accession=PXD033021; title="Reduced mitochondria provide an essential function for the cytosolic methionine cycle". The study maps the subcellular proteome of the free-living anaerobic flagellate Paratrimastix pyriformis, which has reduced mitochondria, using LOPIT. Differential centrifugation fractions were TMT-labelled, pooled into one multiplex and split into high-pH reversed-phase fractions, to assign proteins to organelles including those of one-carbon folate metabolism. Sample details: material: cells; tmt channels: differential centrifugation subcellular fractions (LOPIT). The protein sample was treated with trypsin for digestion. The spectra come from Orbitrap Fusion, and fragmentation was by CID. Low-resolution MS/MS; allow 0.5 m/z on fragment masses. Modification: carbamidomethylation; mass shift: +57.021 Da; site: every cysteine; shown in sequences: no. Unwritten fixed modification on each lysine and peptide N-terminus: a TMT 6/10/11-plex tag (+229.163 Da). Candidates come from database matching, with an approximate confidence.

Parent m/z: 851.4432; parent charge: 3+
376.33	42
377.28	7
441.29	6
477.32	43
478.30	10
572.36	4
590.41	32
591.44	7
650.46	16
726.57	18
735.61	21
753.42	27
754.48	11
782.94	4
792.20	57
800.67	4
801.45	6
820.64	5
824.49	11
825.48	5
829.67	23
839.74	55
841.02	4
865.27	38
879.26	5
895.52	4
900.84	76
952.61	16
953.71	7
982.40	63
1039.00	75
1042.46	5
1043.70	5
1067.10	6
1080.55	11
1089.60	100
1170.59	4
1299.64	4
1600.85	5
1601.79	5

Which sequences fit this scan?
  NVFCEYQESTIGAAYLTK: 99%

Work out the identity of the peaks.
  376.33 y(1)
  477.32 y(2)
  590.41 y(3)
  753.42 y(4)
  824.49 y(5)
  895.52 y(6)
  952.61 y(7)
  1042.46 b(6)
  1170.59 b(7)
  1299.64 b(8)
  650.46 b(8)^2
  1600.85 b(11)
  829.67 b(12)^2
  865.27 b(13)^2
  900.84 b(14)^2
  1039.00 b(16)^2
  792.20 b(11)-18^2
  735.61 b(10)-18^2 or y(4)-18
  982.40 y(15)^2 or b(15)^2
  478.30 y(2) isotope
  591.44 y(3) isotope
  754.48 y(4) isotope
  825.48 y(5) isotope
  953.71 y(7) isotope
  1601.79 b(11) isotope